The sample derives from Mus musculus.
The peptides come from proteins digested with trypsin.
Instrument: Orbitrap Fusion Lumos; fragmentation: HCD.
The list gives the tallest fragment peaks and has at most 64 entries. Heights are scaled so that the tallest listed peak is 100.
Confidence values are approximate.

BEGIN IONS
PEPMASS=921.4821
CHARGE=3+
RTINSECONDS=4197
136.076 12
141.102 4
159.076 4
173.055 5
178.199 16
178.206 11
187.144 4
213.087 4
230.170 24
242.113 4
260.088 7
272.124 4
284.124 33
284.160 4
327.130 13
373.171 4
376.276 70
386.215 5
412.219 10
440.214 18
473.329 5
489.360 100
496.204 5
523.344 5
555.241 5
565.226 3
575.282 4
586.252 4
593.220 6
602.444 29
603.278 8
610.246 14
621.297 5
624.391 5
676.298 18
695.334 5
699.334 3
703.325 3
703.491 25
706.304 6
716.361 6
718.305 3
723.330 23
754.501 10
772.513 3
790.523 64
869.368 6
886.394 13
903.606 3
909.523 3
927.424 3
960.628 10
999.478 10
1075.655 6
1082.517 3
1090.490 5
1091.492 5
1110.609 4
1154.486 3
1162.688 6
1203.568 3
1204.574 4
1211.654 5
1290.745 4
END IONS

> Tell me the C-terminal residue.
Lysine (K).

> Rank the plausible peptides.
DGVPADPDNIYLTTGASDGISTILK(+229.16)
Est. probability: 0.99

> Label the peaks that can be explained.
{"y1": 376.276, "y2": 489.360, "y3": 602.444, "y4": 703.491, "y5": 790.523, "y6": 903.606, "y7": 960.628, "y8": 1075.655, "y9": 1162.688, "y11": 1290.745, "b2": 173.055, "b3": 272.124, "b5": 440.214, "b6": 555.241, "y5-H2O": 772.513, "a5": 412.219, "int TG": 159.076, "int DP": 213.087, "int SDG": 260.088, "int PAD": 284.124, "int PDN": 327.130, "int SDGI": 373.171, "int PADPD": 496.204, "int PDNIY": 603.278, "int PADPDN": 610.246, "int PDNIYL": 716.361, "imm. Y": 136.076, "cleaved tag": 230.170}